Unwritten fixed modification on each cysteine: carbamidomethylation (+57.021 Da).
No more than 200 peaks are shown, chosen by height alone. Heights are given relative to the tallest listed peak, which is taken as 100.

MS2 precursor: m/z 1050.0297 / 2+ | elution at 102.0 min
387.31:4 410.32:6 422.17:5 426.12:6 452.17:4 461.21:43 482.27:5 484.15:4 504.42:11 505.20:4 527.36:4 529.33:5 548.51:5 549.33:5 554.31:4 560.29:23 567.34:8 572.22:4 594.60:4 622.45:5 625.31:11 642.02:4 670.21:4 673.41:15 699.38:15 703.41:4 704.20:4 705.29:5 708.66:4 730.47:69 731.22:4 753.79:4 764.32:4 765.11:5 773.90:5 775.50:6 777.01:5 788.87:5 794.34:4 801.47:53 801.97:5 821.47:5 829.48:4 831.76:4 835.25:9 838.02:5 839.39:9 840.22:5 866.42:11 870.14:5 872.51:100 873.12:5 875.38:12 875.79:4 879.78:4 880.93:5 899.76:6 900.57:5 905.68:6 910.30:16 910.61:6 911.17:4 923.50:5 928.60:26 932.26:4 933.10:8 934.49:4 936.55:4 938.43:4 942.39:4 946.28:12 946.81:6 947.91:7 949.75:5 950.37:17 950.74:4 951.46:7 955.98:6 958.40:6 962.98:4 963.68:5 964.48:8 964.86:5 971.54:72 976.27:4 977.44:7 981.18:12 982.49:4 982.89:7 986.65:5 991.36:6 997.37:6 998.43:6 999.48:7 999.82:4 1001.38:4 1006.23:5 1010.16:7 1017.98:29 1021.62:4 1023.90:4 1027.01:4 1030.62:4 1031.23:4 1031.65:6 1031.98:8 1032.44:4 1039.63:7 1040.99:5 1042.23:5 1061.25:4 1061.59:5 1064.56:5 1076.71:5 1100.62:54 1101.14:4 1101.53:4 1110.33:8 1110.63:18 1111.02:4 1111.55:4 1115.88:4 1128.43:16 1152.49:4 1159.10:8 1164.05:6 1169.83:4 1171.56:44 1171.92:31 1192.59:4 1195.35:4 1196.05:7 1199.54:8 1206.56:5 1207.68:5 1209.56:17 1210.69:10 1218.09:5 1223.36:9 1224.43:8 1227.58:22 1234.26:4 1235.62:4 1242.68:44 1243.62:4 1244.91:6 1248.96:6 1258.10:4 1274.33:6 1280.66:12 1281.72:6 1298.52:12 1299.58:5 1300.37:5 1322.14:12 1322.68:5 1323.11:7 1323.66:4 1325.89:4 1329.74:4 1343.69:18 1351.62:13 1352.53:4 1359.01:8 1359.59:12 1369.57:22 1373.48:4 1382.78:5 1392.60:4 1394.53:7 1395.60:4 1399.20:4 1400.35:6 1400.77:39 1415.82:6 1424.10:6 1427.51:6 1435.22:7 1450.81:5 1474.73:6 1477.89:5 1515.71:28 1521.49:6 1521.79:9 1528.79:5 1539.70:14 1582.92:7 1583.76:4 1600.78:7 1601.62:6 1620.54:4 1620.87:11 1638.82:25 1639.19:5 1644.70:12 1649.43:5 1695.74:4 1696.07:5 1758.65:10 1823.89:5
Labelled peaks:
| m/z | ion |
|---|---|
| 461.21 | y4 |
| 560.29 | y5 |
| 673.41 | y6 |
| 730.47 | y7 |
| 801.47 | y8 |
| 872.51 | y9 |
| 971.54 | y10 |
| 1100.62 | y11 |
| 1171.56 | y12 |
| 1242.68 | y13 |
| 1343.69 | y14 |
| 1400.77 | y15 |
| 1515.71 | y16 |
| 1644.70 | y17 |
| 699.38 | b7 |
| 999.48 | b11 |
| 1128.43 | b12 |
| 1227.58 | b13 |
| 1298.52 | b14 |
| 1369.57 | b15 |
| 1539.70 | b17 |
| 1638.82 | b18 |
| 1823.89 | b20 |
| 1382.78 | y15-H2O |
| 567.34 | b6-NH3 |
| 839.39 | b9-H2O |
| 910.30 | b10-H2O |
| 982.49 | b11-NH3 |
| 1209.56 | b13-H2O |
| 1280.66 | b14-H2O |
| 1351.62 | b15-H2O |
| 1521.79 | b17-H2O |
| 1620.87 | b18-H2O |
| 840.22 | b9-H2O isotope |
| 1210.69 | b13-H2O isotope |
| 1243.62 | y13 isotope |
| 1281.72 | b14-H2O isotope |
| 1299.58 | b14 isotope |
| 1352.53 | b15-H2O isotope |
Proposed peptides:
1) GLGLNEDGTAAEVAAGLVGQEK | 99%
Modifications: none; Theoretical neutral mass: 2098.0542 Da; Mass error: -4.5 ppm; Share of listed intensity explained: 48%; Bonds covered: 15 of 21; Taxon: Prymnesium parvum

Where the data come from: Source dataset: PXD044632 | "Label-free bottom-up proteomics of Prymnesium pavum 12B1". Species of origin: Prymnesium parvum. Experimental condition: strain: 12B1; material: lyophilized cell pellet; extract: tryptic peptides (urea/SDS lysate). Proteins were digested with trypsin. Instrument and fragmentation method: Orbitrap Fusion, CID. Fragment masses are of low resolution, good to about 0.5 m/z.